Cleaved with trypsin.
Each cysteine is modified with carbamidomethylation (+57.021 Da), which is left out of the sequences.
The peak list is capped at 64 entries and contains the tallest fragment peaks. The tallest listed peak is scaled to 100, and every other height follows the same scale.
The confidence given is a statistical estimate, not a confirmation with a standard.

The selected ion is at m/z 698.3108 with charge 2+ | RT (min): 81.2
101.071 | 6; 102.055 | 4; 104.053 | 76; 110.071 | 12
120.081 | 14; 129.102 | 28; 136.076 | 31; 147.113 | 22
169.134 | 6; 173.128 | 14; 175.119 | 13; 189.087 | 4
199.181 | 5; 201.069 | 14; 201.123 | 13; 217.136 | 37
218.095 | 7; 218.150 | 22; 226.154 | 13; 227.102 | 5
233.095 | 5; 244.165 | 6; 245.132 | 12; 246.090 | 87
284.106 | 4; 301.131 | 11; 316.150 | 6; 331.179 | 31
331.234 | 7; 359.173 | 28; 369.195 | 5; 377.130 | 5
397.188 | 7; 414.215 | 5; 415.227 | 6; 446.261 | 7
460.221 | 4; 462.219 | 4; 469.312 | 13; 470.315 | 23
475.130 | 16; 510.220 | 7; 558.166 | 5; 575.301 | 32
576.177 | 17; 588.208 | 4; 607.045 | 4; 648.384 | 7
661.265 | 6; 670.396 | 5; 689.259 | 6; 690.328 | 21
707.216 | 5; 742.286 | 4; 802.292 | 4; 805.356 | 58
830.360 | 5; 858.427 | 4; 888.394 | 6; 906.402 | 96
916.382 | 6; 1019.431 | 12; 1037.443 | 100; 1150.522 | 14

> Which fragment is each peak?
147.113 (y1), 218.150 (y2), 331.234 (y3), 446.261 (y4), 575.301 (y5), 690.328 (y6), 805.356 (y7), 906.402 (y8), 1037.443 (y9), 1150.522 (y10), 246.090 (b3), 359.173 (b4), 129.102 (y1-H2O), 201.123 (y2-NH3), 888.394 (y8-H2O), 1019.431 (y9-H2O), 510.220 (y9-H2O(2+)), 689.259 (b7-NH3), 218.095 (a3), 331.179 (a4), 217.136 (internal MI-CO), 233.095 (internal MT), 245.132 (internal MI), 475.130 (internal N[+0.9840]DED), 102.055 (imm(E)), 104.053 (imm(M))

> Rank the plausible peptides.
1. GGMIMTN[+0.9840]DEDIAK (prob. 99%)